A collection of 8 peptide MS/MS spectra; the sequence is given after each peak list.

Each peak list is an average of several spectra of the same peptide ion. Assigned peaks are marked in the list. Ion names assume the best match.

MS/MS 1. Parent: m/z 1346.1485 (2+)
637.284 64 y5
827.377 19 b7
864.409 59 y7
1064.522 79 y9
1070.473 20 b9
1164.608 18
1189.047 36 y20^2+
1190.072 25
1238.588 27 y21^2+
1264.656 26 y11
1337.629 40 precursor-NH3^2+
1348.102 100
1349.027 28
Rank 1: SQVFTTYQDQQTTVSIQVFEGER
Match probability: 0.90
Share of listed intensity explained: 69%

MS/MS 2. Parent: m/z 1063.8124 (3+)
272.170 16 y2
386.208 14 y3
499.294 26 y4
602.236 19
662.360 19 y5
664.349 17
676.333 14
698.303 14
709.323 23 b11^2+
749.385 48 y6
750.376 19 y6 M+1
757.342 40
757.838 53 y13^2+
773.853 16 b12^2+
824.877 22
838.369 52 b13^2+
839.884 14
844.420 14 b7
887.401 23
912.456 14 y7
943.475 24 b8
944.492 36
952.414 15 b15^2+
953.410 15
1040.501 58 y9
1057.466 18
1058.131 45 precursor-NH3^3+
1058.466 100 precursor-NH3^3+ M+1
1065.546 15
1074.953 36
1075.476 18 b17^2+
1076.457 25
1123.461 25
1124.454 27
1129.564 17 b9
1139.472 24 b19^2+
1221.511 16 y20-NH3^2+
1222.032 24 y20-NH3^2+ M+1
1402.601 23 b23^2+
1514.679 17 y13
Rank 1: RYPNAEIVWC[Carbamidomethyl]QEEPMN[Deamidated]MGAYSYINPR
Match probability: 0.99
Share of listed intensity explained: 66%

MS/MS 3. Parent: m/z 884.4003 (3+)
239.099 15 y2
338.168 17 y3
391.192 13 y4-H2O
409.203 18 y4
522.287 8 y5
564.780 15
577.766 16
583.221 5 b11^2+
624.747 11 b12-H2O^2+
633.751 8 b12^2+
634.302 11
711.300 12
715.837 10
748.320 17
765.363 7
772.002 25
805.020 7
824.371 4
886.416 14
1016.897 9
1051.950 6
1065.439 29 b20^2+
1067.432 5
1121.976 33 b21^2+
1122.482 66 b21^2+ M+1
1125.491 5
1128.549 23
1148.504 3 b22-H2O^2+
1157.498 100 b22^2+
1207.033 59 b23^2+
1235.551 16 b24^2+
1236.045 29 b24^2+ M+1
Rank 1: SGVYTSDHC[Carbamidomethyl]GTTPMDVNHAVLAVGY
Match probability: 0.90
Share of listed intensity explained: 70%
Protein's organism: Zea mays

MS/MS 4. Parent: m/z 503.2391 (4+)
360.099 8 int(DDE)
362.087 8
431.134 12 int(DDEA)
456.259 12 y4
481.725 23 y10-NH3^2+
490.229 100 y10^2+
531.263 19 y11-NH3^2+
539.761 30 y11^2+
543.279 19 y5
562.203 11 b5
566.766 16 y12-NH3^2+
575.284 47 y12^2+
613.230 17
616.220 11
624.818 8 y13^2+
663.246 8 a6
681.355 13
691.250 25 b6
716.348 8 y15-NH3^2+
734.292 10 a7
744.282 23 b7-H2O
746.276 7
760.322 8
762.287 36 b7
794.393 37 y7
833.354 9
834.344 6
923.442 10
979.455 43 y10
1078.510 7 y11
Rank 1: SLMDDEAVAVGGANHSHATK
Match probability: 0.90
Share of listed intensity explained: 85%

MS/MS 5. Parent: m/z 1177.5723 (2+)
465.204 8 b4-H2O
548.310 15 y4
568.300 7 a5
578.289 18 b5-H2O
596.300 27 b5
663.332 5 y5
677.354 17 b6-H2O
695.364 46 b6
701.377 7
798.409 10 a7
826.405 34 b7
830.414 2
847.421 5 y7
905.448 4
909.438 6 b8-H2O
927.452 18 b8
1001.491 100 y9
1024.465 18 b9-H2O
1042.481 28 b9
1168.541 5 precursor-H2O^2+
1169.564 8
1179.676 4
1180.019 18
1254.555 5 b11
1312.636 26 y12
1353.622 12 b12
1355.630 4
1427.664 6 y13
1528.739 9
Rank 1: SFFTLVMTDPDVPGPSDPYLR
Match probability: 0.99
Share of listed intensity explained: 88%

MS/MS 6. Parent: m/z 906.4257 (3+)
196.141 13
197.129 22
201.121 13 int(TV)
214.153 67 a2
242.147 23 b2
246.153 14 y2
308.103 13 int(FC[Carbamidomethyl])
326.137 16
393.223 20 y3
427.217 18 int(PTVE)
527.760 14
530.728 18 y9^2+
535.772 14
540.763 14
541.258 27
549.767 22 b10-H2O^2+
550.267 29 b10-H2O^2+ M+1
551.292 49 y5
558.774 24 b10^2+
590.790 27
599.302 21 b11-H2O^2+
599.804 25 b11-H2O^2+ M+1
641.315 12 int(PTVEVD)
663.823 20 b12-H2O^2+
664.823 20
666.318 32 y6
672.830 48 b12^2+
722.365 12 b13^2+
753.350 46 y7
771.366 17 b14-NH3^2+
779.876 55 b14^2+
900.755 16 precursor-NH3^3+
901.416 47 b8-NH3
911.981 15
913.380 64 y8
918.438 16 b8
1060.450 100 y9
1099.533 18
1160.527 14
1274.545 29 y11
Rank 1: QIFDSRGNPTVEVDVFC[Carbamidomethyl]SDGTFAR
Match probability: 0.99
Share of listed intensity explained: 80%
Protein's organism: Zea mays

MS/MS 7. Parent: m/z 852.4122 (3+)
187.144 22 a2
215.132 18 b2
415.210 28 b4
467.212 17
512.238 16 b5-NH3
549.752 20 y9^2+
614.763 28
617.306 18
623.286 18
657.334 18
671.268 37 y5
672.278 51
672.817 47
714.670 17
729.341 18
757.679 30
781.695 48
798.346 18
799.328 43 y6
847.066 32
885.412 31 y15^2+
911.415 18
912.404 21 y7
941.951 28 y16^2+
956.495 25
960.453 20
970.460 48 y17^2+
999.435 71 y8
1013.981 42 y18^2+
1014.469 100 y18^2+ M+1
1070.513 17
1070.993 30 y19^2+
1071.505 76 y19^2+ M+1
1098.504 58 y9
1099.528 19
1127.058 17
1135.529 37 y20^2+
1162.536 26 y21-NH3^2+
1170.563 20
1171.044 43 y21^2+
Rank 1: TLAENSGLDTQDVIVSLQN[Deamidated]EHDR
Match probability: 0.95
Share of listed intensity explained: 62%

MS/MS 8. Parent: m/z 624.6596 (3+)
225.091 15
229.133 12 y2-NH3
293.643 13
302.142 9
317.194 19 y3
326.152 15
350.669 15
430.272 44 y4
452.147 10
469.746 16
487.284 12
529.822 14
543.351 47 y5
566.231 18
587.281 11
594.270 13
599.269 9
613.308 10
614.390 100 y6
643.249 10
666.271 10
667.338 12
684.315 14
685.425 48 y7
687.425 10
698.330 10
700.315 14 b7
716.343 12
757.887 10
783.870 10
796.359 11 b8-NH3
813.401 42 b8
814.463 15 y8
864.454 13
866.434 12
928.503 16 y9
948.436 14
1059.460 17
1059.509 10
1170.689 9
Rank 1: TGADLQNLMNEAAILAAR
Match probability: 0.99
Share of listed intensity explained: 51%

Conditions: This one is from Zea mays. Dissociation method: CID.